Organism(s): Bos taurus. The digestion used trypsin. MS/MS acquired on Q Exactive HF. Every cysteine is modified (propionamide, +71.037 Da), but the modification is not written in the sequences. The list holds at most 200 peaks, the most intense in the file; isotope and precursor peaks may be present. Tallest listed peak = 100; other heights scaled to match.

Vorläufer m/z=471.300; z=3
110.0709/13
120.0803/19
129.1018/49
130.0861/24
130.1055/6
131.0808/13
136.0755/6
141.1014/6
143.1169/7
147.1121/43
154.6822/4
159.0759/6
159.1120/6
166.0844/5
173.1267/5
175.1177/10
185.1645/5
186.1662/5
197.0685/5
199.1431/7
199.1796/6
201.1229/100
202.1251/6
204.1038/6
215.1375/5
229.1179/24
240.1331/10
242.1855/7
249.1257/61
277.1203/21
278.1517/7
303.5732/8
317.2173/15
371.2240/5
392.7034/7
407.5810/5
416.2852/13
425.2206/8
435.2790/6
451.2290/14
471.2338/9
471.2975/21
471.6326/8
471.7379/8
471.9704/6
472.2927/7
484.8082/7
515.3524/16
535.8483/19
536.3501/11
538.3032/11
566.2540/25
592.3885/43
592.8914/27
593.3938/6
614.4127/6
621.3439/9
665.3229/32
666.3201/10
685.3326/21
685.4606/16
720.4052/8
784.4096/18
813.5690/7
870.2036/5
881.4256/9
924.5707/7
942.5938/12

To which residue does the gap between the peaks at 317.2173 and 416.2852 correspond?
Subtraction gives 99.0679, which matches the residue mass of valine (V) (99.0684).

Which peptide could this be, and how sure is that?
DILKEKGIVVGIK
Certainty: high

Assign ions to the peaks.
y1: 147.1121
y3: 317.2173
y3++: 159.1120
y4: 416.2852
y5: 515.3524
y7: 685.4606
y9: 942.5938
y10++: 535.8483
y11++: 592.3885
b2: 229.1179
y1-H2O: 129.1018
y1-NH3: 130.0861
y2-H2O: 242.1855
a2: 201.1229
parent+++: 471.2975
VV internal: 199.1431
y1-H2O 13C: 130.1055
a2 13C: 202.1251
parent+++ 13C: 471.6326
parent+++ 13C2: 471.9704
y10++ 13C: 536.3501
y11++ 13C: 592.8914
y11++ 13C2: 593.3938

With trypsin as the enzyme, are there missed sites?
Yes, 2; the enzyme did not cut after K4 and K6.

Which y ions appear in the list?
y1, y3, y4, y5, y7, y9, y10 and y11.

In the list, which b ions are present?
b2.